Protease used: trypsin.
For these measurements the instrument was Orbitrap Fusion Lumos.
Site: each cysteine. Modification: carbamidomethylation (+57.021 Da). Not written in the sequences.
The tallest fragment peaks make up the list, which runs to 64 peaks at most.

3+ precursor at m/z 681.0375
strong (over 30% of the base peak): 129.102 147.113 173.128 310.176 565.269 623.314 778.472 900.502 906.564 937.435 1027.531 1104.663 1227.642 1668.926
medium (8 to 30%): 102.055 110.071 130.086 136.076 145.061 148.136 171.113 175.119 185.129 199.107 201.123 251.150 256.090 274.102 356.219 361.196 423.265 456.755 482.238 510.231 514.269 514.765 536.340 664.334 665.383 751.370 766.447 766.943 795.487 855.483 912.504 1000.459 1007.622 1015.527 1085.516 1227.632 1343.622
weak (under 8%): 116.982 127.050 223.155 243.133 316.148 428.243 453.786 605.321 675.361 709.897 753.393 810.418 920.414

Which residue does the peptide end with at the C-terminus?
K, that is, lysine.

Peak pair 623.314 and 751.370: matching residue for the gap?
A difference of 128.056 is observed; it matches glutamine (Q), residue mass 128.059.

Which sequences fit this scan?
1. GSEVHLQADPTKLELLYK - 99%

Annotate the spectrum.
147.113 y1+
310.176 y2+
423.265 y3+
536.340 y4+
665.383 y5+
778.472 y6+
906.564 y7+
453.786 y7++
1007.622 y8+
1104.663 y9+
709.897 y12++
766.447 y13++
1668.926 y14+
145.061 b2+
274.102 b3+
510.231 b5+
623.314 b6+
751.370 b7+
937.435 b9+
753.393 b14++
129.102 y1-H2O+
130.086 y1-NH3+
127.050 b2-H2O+
256.090 b3-H2O+
920.414 b9-NH3+
482.238 a5+
675.361 p-NH3+++
171.113 internal PT-CO
199.107 internal PT
223.155 internal HL-CO
243.133 internal LE
251.150 internal HL
316.148 internal SEV
356.219 internal LEL
102.055 immonium E
110.071 immonium H
136.076 immonium Y
766.943 y13++ isotope

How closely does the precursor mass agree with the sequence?
Calculation gives m/z 681.0370, hence an error of +0.7 ppm.

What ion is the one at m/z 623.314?
m/z 623.314: b6+, the first 6 residues (GSEVHL), charge 1+.